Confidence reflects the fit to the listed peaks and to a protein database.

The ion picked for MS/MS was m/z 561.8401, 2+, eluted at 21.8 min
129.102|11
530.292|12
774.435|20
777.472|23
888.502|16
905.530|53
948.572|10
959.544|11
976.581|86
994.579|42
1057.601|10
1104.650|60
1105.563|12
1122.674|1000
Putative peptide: RLLKEHQAK
Confidence: 0.90
Also possible: none in contention
PTMs: none
Error: -1.1 ppm
Matched intensity: 89%
From protein: Biogenesis of lysosome-related organelles complex 1 subunit 1 (BLOC1S1, P78537)
Species: Homo sapiens
Order not shown by the fragments: R1-H6
Peak assignments:
777.472 → b6
905.530 → b7
976.581 → b8
129.102 → y1-H2O
948.572 → y8-H2O
888.502 → b7-NH3
959.544 → b8-NH3
1122.674 → parent

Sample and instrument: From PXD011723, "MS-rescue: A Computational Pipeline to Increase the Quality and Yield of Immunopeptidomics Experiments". This sample is of Homo sapiens origin. Immunopeptidomics of the Jurkat T-cell leukemia line, in which HLA class I peptides were isolated after cell lysis with different detergents at concentrations above or below their critical micelle concentration. The data serve to test a computational pipeline that refines peptide-spectrum assignment using the HLA allele binding specificities of the cell line. The workflow contained no protease digestion step. These spectra were measured on Orbitrap Fusion Lumos.